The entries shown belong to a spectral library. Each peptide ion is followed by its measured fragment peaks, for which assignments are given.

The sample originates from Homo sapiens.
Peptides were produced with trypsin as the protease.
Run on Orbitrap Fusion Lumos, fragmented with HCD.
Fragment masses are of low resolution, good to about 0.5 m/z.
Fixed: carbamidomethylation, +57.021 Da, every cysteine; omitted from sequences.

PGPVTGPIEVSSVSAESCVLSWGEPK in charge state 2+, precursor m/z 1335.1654
m/z: 159.15 Int.: 24
m/z: 169.09 Int.: 19
m/z: 226.08 Int.: 30 "y2-H2O"
m/z: 227.11 Int.: 12
m/z: 244.09 Int.: 100 "y2"
m/z: 245.09 Int.: 25
m/z: 252.19 Int.: 16
m/z: 255.97 Int.: 12
m/z: 280.11 Int.: 13
m/z: 323.15 Int.: 73 "a4"
m/z: 324.12 Int.: 33
m/z: 341.36 Int.: 17
m/z: 351.09 Int.: 65 "b4"
m/z: 352.23 Int.: 13 "b4 iso1"
m/z: 355.03 Int.: 17
m/z: 366.14 Int.: 11
m/z: 375.21 Int.: 12
m/z: 389.11 Int.: 19
m/z: 390.18 Int.: 14
m/z: 424.22 Int.: 12 "a5"
m/z: 430.30 Int.: 37 "y4"
m/z: 431.21 Int.: 13 "y4 iso1"
m/z: 432.33 Int.: 12
m/z: 434.15 Int.: 41 "b5-H2O"
m/z: 452.18 Int.: 25 "b5"
m/z: 491.05 Int.: 26
m/z: 509.21 Int.: 27 "b6"
m/z: 510.40 Int.: 18
m/z: 543.20 Int.: 15
m/z: 545.06 Int.: 12
m/z: 616.21 Int.: 25 "y5"
m/z: 617.21 Int.: 20
m/z: 674.45 Int.: 12
m/z: 684.24 Int.: 12
m/z: 691.27 Int.: 18 "a8"
m/z: 694.40 Int.: 17
m/z: 703.18 Int.: 50 "y6"
m/z: 704.30 Int.: 26 "y6 iso1"
m/z: 719.26 Int.: 33 "b8"
m/z: 720.19 Int.: 13 "b8 iso1"
m/z: 795.13 Int.: 12
m/z: 816.37 Int.: 33 "y7"
m/z: 817.32 Int.: 18 "y7 iso1"
m/z: 834.48 Int.: 11
m/z: 848.33 Int.: 28 "b9"
m/z: 849.34 Int.: 15 "b9 iso1"
m/z: 852.38 Int.: 13
m/z: 882.14 Int.: 12
m/z: 884.20 Int.: 13
m/z: 915.34 Int.: 19 "y8"
m/z: 916.32 Int.: 16
m/z: 947.38 Int.: 47 "b10"
m/z: 948.42 Int.: 18 "b10 iso1"
m/z: 971.53 Int.: 18
m/z: 982.61 Int.: 16
m/z: 1004.42 Int.: 14
m/z: 1017.27 Int.: 14
m/z: 1019.16 Int.: 14
m/z: 1075.62 Int.: 11
m/z: 1095.87 Int.: 11
m/z: 1122.50 Int.: 14
m/z: 1152.66 Int.: 11
m/z: 1160.88 Int.: 19
m/z: 1162.48 Int.: 25 "y10"
m/z: 1163.45 Int.: 22 "y10 iso1"
m/z: 1192.57 Int.: 12 "a13"
m/z: 1203.62 Int.: 17
m/z: 1220.49 Int.: 18 "b13"
m/z: 1221.57 Int.: 22
m/z: 1238.43 Int.: 16
m/z: 1249.72 Int.: 20
m/z: 1251.58 Int.: 12
m/z: 1258.45 Int.: 57 "y24++"
m/z: 1291.52 Int.: 33 "y11"
m/z: 1292.41 Int.: 24 "y11 iso1"
m/z: 1307.93 Int.: 18
m/z: 1317.08 Int.: 14
m/z: 1326.45 Int.: 28
m/z: 1327.18 Int.: 40
m/z: 1363.57 Int.: 17
m/z: 1420.70 Int.: 12
m/z: 1449.60 Int.: 65 "y13"
m/z: 1450.68 Int.: 51 "y13 iso1"
m/z: 1451.67 Int.: 18
m/z: 1531.55 Int.: 12
m/z: 1544.76 Int.: 12
m/z: 1549.57 Int.: 19
m/z: 1624.99 Int.: 14
m/z: 1635.65 Int.: 34 "y15"
m/z: 1636.62 Int.: 28 "y15 iso1"
m/z: 1637.59 Int.: 11
m/z: 1722.63 Int.: 54 "y16"
m/z: 1723.65 Int.: 50 "y16 iso1"
m/z: 1724.58 Int.: 44
m/z: 1821.76 Int.: 18 "y17"
m/z: 1822.80 Int.: 27
m/z: 1950.86 Int.: 12 "y18"
m/z: 1951.73 Int.: 20
m/z: 1952.79 Int.: 13
m/z: 1967.85 Int.: 12
Conf.: secure

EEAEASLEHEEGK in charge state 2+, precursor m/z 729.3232
m/z: 129.04 Int.: 14 "y1-H2O"
m/z: 147.14 Int.: 10 "y1"
m/z: 159.10 Int.: 7
m/z: 173.11 Int.: 27
m/z: 183.12 Int.: 8
m/z: 199.09 Int.: 7
m/z: 201.04 Int.: 56
m/z: 204.14 Int.: 29 "y2"
m/z: 213.05 Int.: 12
m/z: 226.13 Int.: 12
m/z: 227.23 Int.: 9
m/z: 231.06 Int.: 34 "a2"
m/z: 241.04 Int.: 22 "b2-H2O"
m/z: 244.15 Int.: 9
m/z: 249.09 Int.: 14
m/z: 250.02 Int.: 8
m/z: 259.08 Int.: 45 "b2"
m/z: 267.03 Int.: 25
m/z: 268.12 Int.: 11
m/z: 272.12 Int.: 17
m/z: 284.10 Int.: 15
m/z: 312.10 Int.: 38 "b3-H2O"
m/z: 313.16 Int.: 7
m/z: 314.22 Int.: 17
m/z: 315.13 Int.: 17 "y3-H2O"
m/z: 316.11 Int.: 8
m/z: 322.18 Int.: 8
m/z: 329.20 Int.: 9
m/z: 330.09 Int.: 19 "b3"
m/z: 333.14 Int.: 21 "y3"
m/z: 334.19 Int.: 12
m/z: 341.05 Int.: 10
m/z: 378.12 Int.: 7
m/z: 379.13 Int.: 12
m/z: 396.10 Int.: 31
m/z: 397.09 Int.: 22
m/z: 399.09 Int.: 9
m/z: 401.19 Int.: 7
m/z: 413.18 Int.: 9
m/z: 431.12 Int.: 7 "a4"
m/z: 441.12 Int.: 25 "b4-H2O"
m/z: 444.14 Int.: 17 "y4-H2O"
m/z: 445.12 Int.: 12
m/z: 459.13 Int.: 11 "b4"
m/z: 462.19 Int.: 28 "y4"
m/z: 463.19 Int.: 24
m/z: 464.77 Int.: 7 "y8++"
m/z: 467.18 Int.: 10
m/z: 488.24 Int.: 7
m/z: 500.23 Int.: 22 "y9++"
m/z: 507.21 Int.: 10
m/z: 508.10 Int.: 18
m/z: 512.25 Int.: 12 "b5-H2O"
m/z: 525.12 Int.: 15
m/z: 526.11 Int.: 26
m/z: 555.92 Int.: 16
m/z: 565.17 Int.: 17
m/z: 581.23 Int.: 12 "y5-H2O"
m/z: 582.18 Int.: 8
m/z: 583.16 Int.: 10
m/z: 599.23 Int.: 46 "y5"
m/z: 600.33 Int.: 49 "y11++"
m/z: 614.18 Int.: 10
m/z: 655.81 Int.: 10
m/z: 658.22 Int.: 9
m/z: 667.29 Int.: 11
m/z: 685.20 Int.: 10
m/z: 693.25 Int.: 11
m/z: 694.25 Int.: 9
m/z: 710.32 Int.: 14
m/z: 711.29 Int.: 100 "y6-NH3"
m/z: 712.28 Int.: 12
m/z: 720.42 Int.: 38 "p-H2O++"
m/z: 725.22 Int.: 10
m/z: 756.37 Int.: 10
m/z: 796.29 Int.: 10
m/z: 841.41 Int.: 26 "y7 or b8-H2O"
m/z: 842.38 Int.: 9
m/z: 871.34 Int.: 16
m/z: 910.43 Int.: 10 "y8-H2O"
m/z: 928.37 Int.: 68 "y8"
m/z: 929.41 Int.: 29 "y8 iso1"
m/z: 981.42 Int.: 9 "y9-H2O"
m/z: 996.36 Int.: 12 "b9"
m/z: 999.39 Int.: 72 "y9"
m/z: 1000.41 Int.: 44 "y9 iso1"
m/z: 1001.40 Int.: 10
m/z: 1031.47 Int.: 16
m/z: 1032.48 Int.: 13
m/z: 1101.42 Int.: 27
m/z: 1102.42 Int.: 14
m/z: 1110.49 Int.: 10 "y10-H2O"
m/z: 1128.41 Int.: 35 "y10"
m/z: 1129.40 Int.: 16 "y10 iso1"
m/z: 1144.60 Int.: 7
m/z: 1199.48 Int.: 40 "y11"
m/z: 1200.54 Int.: 24 "y11 iso1"
m/z: 1254.51 Int.: 7 "b11"
m/z: 1257.70 Int.: 8
m/z: 1271.46 Int.: 8
Conf.: secure